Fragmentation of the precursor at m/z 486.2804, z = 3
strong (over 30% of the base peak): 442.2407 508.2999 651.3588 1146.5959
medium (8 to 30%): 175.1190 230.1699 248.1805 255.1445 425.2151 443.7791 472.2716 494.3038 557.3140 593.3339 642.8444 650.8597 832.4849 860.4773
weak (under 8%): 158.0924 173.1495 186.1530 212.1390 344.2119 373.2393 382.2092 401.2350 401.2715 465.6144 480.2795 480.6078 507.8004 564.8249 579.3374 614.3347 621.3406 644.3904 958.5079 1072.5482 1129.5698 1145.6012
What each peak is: 442.24 [y4] | 508.30 [b6++] | 230.17 [intact tag] | 593.33 [b8++] | 175.12 [y1] | 557.31 [y9++] | 425.22 [y4-NH3] | 255.14 [y2-NH3] | 443.78 [b5++] | 472.27 [b3] | 401.24 [b2] | 158.09 [y1-NH3] | 564.82 [b7++] | 344.21 [b1] | 480.28 [p-H2O+++] | 373.24 [a2] | 480.61 [p-NH3+++]
Potential peptides:
  [TMT6plex]-NGAK[TMT6plex]GEP[Oxidation]GPR | 90%
Chemical formula: C56[13C]8H107N17[15N]2O19; Monoisotopic mass: 1455.8200 Da; Error: -0.4 ppm; Backbone bonds with an ion: 8 of 9; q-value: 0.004; Protein match: Collagen alpha-1(III) chain (COL3A1, P02461); Protein positions: 437-446; Organism: Homo sapiens; Precursor neutral mass: 1455.819 Da; Residues the ladder does not order: K4-G5

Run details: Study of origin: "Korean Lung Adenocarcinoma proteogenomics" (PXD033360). The biological material was derived from Homo sapiens. The sample: material: lung tissue; clinical group: never-smoker lung adenocarcinoma without EGFR or ALK alteration; extract: tryptic peptides, high-pH reversed-phase fraction, global proteome; fraction: 17. Protease: trypsin. Fragmentation: HCD; instrument: Q Exactive.